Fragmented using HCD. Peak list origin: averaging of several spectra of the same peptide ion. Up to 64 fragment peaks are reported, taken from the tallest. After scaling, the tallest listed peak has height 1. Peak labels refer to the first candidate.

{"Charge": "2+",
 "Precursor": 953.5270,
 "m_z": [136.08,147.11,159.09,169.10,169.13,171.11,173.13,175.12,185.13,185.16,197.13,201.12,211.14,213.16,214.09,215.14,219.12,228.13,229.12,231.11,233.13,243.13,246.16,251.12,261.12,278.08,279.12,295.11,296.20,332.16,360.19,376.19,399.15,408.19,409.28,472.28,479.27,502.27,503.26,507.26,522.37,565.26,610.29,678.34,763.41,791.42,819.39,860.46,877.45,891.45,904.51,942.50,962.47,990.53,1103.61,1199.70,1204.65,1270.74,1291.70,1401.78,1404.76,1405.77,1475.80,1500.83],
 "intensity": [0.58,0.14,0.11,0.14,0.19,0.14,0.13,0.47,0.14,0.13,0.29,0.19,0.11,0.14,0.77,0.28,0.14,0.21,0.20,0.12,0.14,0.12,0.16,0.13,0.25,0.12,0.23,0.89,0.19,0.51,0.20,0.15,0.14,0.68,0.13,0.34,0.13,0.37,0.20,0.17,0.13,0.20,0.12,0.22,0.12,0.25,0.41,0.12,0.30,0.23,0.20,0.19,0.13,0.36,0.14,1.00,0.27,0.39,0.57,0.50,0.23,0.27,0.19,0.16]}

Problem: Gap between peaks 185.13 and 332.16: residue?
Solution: The spacing of 147.03 matches methionine (M) with oxidation, whose residue mass is 147.04.

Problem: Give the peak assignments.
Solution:
175.12,y1
246.16,y2
503.26,y4
763.41,y6
877.45,y7
990.53,y8
1103.61,y9
1204.65,y10
1291.70,y11
1404.76,y12
1475.80,y13
185.13,b2
332.16,b3
502.27,b5
360.19,internal LM[Oxidation]V
1405.77,y12 isotope

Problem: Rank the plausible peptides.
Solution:
- ALM[Oxidation]VAISTLLNFIQEAR [0.99]